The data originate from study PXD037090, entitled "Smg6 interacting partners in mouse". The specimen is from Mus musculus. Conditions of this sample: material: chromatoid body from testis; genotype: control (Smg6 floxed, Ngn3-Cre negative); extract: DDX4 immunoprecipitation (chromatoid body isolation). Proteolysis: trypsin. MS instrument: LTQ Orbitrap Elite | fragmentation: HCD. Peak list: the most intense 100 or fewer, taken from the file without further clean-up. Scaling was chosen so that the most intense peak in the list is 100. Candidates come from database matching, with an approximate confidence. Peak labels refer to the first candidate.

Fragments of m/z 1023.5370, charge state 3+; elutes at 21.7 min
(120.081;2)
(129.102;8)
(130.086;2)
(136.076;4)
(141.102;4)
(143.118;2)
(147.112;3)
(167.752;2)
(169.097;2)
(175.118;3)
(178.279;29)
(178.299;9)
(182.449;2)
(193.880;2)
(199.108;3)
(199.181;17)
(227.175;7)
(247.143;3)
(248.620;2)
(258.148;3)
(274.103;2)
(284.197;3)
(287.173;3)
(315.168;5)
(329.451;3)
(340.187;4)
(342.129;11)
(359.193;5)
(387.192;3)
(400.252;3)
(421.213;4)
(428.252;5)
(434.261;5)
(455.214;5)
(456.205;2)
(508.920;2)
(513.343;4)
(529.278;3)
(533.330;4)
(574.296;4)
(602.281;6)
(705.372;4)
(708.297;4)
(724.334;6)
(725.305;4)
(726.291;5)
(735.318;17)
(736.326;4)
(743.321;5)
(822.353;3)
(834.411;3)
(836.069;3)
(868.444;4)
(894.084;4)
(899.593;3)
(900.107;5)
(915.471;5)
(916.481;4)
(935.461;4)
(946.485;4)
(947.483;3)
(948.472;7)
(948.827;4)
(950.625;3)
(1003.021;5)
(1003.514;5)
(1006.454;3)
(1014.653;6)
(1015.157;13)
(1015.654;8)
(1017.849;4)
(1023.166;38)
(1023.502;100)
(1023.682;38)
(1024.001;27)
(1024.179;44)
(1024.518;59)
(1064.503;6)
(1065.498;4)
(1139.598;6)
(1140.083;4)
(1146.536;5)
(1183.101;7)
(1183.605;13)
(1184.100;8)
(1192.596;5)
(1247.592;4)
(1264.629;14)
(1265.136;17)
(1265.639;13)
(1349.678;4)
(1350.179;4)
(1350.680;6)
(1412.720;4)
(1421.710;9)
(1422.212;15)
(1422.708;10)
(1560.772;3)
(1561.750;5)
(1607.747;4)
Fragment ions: 147.112 y1; 434.261 y4; 533.330 y5; 705.372 y7; 834.411 y8; 935.461 y9; 1064.503 y10; 1192.596 y11; 946.485 y17++; 1003.021 y18++; 1139.598 y21++; 1183.101 y22++; 1264.629 y23++; 1349.678 y25++; 1421.710 y27++; 227.175 b2; 284.197 b3; 428.252 b5; 129.102 y1-H2O; 130.086 y1-NH3; 1412.720 y27-H2O++; 199.181 a2; 400.252 a5; 1017.849 parent-NH3+++; 359.193 KET internal; 120.081 immonium F; 136.076 immonium Y; 1003.514 y18++ M+1; 1065.498 y10 M+1; 1183.605 y22++ M+1; 1184.100 y22++ M+2; 1265.136 y23++ M+1; 1265.639 y23++ M+2; 1350.179 y25++ M+1; 1350.680 y25++ M+2; 1422.212 y27++ M+1; 1422.708 y27++ M+2
Proposed peptides:
- ILGSGIYSSSVLHGMVFKKETEGDVTSVK, probability 0.99
PTMs: none | Error: -0.3 ppm | Bond coverage: 17 of 28 | Protein: T-complex protein 1 subunit theta (Cct8, P42932) | Position in protein: 207-235 | Order taken from the database: S9-V11, H13-K18, G23-D24, T26-V28